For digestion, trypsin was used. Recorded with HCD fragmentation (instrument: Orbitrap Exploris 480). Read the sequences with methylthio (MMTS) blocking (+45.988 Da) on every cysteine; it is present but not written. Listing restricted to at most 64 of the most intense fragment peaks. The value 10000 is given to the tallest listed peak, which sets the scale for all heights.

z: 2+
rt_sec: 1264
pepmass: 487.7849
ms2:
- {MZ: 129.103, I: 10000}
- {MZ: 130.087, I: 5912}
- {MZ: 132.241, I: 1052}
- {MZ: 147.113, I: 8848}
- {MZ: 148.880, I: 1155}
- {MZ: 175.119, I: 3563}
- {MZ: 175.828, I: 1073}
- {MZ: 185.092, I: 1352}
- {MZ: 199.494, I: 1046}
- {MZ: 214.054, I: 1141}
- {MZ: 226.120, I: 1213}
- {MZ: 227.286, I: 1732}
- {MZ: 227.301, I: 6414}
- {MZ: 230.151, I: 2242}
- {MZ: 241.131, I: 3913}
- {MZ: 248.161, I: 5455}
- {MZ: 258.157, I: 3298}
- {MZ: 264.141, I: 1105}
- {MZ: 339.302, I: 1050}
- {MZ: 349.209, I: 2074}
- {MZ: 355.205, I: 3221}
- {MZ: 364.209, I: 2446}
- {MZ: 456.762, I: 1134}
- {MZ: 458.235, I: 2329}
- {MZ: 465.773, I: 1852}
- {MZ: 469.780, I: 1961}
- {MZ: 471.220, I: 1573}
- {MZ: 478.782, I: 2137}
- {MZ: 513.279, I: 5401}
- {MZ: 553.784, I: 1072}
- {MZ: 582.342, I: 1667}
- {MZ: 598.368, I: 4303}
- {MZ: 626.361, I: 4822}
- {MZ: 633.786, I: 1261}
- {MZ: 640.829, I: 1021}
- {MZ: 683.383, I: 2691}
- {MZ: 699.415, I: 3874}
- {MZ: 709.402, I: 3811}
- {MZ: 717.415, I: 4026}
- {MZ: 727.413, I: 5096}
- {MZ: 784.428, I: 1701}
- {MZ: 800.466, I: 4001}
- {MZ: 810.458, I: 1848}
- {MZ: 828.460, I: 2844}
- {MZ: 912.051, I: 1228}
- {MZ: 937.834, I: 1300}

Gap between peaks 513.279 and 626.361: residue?
The spacing of 113.082 matches leucine or isoleucine (L/I), whose residue mass is 113.084.

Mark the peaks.
147.113 y1
248.161 y2
349.209 y3
717.415 y7
258.157 b2
355.205 b3
513.279 b5
626.361 b6
727.413 b7
364.209 b7++
828.460 b8
129.103 y1-H2O
130.087 y1-NH3
230.151 y2-H2O
241.131 b2-NH3
709.402 b7-H2O
810.458 b8-H2O
598.368 a6
699.415 a7
800.466 a8
478.782 parent-H2O++

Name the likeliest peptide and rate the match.
TRPGTITTK (very high)

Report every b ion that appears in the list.
b2, b3, b5, b6, b7 and b8.